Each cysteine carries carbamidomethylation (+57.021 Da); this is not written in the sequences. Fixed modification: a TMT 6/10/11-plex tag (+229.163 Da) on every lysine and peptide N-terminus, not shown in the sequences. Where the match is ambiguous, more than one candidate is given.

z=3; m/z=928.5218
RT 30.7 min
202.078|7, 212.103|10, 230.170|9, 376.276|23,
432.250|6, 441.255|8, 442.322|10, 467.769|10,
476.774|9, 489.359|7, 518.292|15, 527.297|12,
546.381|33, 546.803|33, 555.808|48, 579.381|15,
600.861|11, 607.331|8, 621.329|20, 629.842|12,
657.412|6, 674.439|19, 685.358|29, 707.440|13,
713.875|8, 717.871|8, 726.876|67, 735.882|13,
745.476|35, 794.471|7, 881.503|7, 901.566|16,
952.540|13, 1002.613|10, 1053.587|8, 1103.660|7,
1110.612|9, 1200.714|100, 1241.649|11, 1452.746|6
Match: IVHQSSATGMQTIPTTGVAQGIK
Assignment confidence: almost certain, 99%
Mods: only the fixed ones; Molecular formula: C115[13C]8H209N31[15N]2O37S; Monoisotopic mass: 2782.5417 Da; Matched intensity: 92%; Cleavages seen: 20 of 22; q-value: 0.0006; Observed mass: 2782.544 Da
Fragment annotation: 230.170: intact tag | 376.276: y1 | 432.250: b6-H2O++ | 441.255: b6++ | 442.322: b2 | 467.769: b7-H2O++ | 476.774: b7++ | 489.359: y2 | 518.292: b8-H2O++ | 527.297: b8++ | 546.381: y3 | 546.803: b9-H2O++ | 555.808: b9++ | 579.381: b3 | 600.861: y10++ | 621.329: b10++ | 674.439: y4 | 685.358: b11++ | 707.440: b4 | 726.876: b12-H2O++ | 735.882: b12++ | 745.476: y5 | 794.471: b5 | 881.503: b6 | 901.566: y7 | 952.540: b7 | 1002.613: y8 | 1053.587: b8 | 1103.660: y9 | 1110.612: b9 | 1200.714: y10 | 1241.649: b10 | 1452.746: b12-H2O

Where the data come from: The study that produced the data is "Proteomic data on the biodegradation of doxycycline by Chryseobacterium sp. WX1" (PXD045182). The sample analysed here came from Chryseobacterium sp. P567. Sample conditions: strain: WX1; material: cells; time: 24 h; medium: doxycycline degradation medium. Enzyme used for proteolysis: trypsin. The mass spectrometer used was Orbitrap Exploris 480, with HCD as the fragmentation method.